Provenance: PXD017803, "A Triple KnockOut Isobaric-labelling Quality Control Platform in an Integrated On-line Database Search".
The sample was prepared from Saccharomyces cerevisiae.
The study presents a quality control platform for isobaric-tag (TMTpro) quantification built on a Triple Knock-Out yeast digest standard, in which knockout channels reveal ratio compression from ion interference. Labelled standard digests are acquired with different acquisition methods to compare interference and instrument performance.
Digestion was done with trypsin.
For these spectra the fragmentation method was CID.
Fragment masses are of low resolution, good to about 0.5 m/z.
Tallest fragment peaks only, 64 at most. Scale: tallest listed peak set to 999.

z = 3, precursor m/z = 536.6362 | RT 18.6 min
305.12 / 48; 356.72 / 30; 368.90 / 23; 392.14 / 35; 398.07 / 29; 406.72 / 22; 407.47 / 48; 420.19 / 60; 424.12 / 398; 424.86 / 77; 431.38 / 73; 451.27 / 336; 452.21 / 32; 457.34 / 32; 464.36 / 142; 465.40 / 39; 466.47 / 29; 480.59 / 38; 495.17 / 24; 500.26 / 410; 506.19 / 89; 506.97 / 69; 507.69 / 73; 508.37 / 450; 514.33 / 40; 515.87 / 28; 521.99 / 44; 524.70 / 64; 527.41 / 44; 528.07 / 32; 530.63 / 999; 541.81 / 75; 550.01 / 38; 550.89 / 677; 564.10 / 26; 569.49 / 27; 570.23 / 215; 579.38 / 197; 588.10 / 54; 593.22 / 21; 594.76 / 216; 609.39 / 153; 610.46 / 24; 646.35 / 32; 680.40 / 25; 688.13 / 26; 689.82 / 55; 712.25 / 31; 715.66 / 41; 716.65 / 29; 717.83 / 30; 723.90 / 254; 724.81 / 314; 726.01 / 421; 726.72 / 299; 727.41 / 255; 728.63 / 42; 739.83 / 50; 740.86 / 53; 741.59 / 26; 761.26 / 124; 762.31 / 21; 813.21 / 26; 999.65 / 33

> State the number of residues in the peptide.
Peptide length = 9 residues.

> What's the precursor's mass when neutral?
1606.887 Da; that is (m/z − 1.00728) times 3.

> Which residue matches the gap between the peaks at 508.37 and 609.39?
The spacing of 101.02 matches threonine (T), whose residue mass is 101.05.

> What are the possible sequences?
1. (itraq8)-FM(ox)ITDATGK(itraq8) (very high, 99%)

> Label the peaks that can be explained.
a(1) 424.12 | y(1) 451.27 | b(6)++ 500.26 | y(2) 508.37 | prec-H2O+++ 530.63 | b(7)++ 550.89 | y(3) 609.39 | y(3) iso1 610.46 | y(4) 680.40 | b(3) 712.25 | b(6) 999.65